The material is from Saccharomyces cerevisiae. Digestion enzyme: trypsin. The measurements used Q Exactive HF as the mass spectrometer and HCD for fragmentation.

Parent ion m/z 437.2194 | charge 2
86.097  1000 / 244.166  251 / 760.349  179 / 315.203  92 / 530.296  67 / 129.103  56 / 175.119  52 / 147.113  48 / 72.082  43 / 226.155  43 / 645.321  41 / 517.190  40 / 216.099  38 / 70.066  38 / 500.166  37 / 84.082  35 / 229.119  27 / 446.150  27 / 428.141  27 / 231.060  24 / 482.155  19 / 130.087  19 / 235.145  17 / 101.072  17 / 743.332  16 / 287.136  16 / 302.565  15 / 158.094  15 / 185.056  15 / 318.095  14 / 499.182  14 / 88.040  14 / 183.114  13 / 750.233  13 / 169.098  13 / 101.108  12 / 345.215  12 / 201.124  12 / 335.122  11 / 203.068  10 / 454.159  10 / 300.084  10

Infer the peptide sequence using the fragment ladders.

In neutral form, the 2+ precursor at m/z 437.2194 has a mass of 872.424 Da.

The y ladder begins at 19.018 (water plus a proton) and is read from the C-terminus:
y1 147.113: +128.095 = K
y2 244.166: +97.053 = P
y3 315.203: +71.037 = A
y5 530.296: +215.093 = perhaps N + T, or Q + S (order unknown)
y6 645.321: +115.025 = D
y7 760.349: +115.028 = a gap consistent with D
Difference between MH+ and the last y ion: 113.08 = L/I

Result: L<gap 115.028>D<gap 215.093>APK, incomplete where a mass is shown. I and L are not distinguished.

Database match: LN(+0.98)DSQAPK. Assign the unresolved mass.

N(+0.98) weighs 115.027, for the gap of 115.028.
SQ weighs 215.091, for the gap of 215.093.
Its calculated mass is 872.424 Da, and the precursor gives 872.424.

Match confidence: confident, 99%
Assigned peaks: 70.066 [immonium P]; 84.082 [immonium K-NH3]; 86.097 [immonium L/I]; 88.040 [immonium D]; 101.072 [immonium Q]; 101.108 [immonium K]; 129.103 [y1-H2O]; 130.087 [y1-NH3]; 147.113 [y1]; 169.098 [internal-AP]; 185.056 [internal-DS-H2O]; 201.124 [a2]; 203.068 [internal-DS]; 216.099 [internal-SQ]; 226.155 [y2-H2O]; 229.119 [b2]; 231.060 [internal-N(+0.98)D]; 244.166 [y2]; 287.136 [internal-SQA]; 300.084 [internal-N(+0.98)DS-H2O]; 315.203 [y3]; 318.095 [internal-N(+0.98)DS]; 446.150 [internal-N(+0.98)DSQ]; 530.296 [y5]; 645.321 [y6]; 760.349 [y7]